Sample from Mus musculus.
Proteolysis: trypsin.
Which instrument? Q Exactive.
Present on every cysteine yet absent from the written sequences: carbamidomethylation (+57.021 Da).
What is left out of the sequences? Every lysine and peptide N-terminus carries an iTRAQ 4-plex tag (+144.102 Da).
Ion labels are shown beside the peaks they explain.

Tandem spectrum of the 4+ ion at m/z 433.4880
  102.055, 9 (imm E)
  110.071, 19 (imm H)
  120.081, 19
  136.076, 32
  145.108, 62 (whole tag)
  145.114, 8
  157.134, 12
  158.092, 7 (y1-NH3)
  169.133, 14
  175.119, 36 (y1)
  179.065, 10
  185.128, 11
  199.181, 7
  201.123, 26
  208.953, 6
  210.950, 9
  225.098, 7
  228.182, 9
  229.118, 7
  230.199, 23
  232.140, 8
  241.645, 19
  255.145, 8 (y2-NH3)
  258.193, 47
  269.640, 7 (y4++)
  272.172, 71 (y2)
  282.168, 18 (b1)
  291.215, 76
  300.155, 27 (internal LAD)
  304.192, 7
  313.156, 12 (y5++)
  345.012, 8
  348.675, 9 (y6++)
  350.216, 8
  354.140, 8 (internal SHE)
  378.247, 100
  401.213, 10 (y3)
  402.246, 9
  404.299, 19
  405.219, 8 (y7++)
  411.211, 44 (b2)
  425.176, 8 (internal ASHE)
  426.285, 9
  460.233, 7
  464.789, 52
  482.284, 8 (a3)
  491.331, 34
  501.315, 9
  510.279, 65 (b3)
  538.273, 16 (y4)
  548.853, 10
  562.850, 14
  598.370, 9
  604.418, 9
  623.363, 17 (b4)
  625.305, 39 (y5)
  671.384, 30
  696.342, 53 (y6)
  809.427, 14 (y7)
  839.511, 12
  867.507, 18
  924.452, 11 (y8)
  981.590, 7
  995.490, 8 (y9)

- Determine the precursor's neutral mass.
  1729.923 Da = 4 × (m/z − 1.00728).

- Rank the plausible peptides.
  HEVILADIASHEPR, 99%

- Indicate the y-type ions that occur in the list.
  y1, y2, y3, y4, y5, y6, y7, y8 and y9.

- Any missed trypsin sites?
  No, none.

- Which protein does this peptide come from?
  Spectrin alpha chain, erythrocytic 1 (Spta1, P08032), residues 833 to 846.

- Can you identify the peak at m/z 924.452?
  Peak at m/z 924.452, assigned y8: the last 8 residues (DIASHEPR), charge 1+.